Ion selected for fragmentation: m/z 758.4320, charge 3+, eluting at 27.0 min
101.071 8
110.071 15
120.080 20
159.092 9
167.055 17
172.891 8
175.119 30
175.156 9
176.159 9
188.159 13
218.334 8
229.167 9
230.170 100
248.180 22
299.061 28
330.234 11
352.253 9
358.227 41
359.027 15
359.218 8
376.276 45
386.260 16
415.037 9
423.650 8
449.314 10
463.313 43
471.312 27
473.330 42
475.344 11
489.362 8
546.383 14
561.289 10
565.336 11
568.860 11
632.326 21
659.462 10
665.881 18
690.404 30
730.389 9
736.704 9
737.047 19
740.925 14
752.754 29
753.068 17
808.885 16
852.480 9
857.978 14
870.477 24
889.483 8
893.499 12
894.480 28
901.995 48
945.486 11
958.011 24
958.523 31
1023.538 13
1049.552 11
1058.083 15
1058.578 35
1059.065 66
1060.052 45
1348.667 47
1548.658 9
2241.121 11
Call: (tmt)-QLPK(tmt)PNQDTMQVLFR
Estimated confidence: 99%
Molecular formula: C96[13C]8H171N25[15N]2O27S
Monoisotopic mass: 2272.2768 Da
Error: -1.1 ppm
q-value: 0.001
Measured neutral mass: 2272.274 Da
Peak assignments:
101.071 8 immonium Q
110.071 15 unknown
120.080 20 immonium F
159.092 9 unknown
167.055 17 unknown
172.891 8 unknown
175.119 30 y(1)
175.156 9 unknown
176.159 9 unknown
188.159 13 unknown
218.334 8 unknown
229.167 9 unknown
230.170 100 whole tag
248.180 22 unknown
299.061 28 unknown
330.234 11 a(1)
352.253 9 unknown
358.227 41 b(1)
359.027 15 unknown
359.218 8 unknown
376.276 45 unknown
386.260 16 unknown
415.037 9 unknown
423.650 8 unknown
449.314 10 unknown
463.313 43 b(4)²⁺
471.312 27 b(2)
473.330 42 unknown
475.344 11 unknown
489.362 8 unknown
546.383 14 unknown
561.289 10 unknown
565.336 11 unknown
568.860 11 b(6)²⁺
632.326 21 unknown
659.462 10 unknown
665.881 18 unknown
690.404 30 b(8)²⁺
730.389 9 unknown
736.704 9 unknown
737.047 19 unknown
740.925 14 b(9)²⁺
752.754 29 precursor-NH3³⁺
753.068 17 unknown
808.885 16 unknown
852.480 9 unknown
857.978 14 unknown
870.477 24 b(11)²⁺
889.483 8 unknown
893.499 12 unknown
894.480 28 y(7)
901.995 48 y(13)²⁺
945.486 11 unknown
958.011 24 unknown
958.523 31 y(14)²⁺
1023.538 13 unknown
1049.552 11 unknown
1058.083 15 unknown
1058.578 35 unknown
1059.065 66 unknown
1060.052 45 unknown
1348.667 47 y(11)
1548.658 9 unknown
2241.121 11 unknown

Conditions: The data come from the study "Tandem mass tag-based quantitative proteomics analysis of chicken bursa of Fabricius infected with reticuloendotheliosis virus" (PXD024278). Species sampled: Gallus gallus. Sample conditions: strain: specific-pathogen-free chicken; material: bursa of Fabricius; fraction: 5. Proteolytic enzyme: trypsin. Acquisition details: instrument Q Exactive Plus, fragmentation HCD.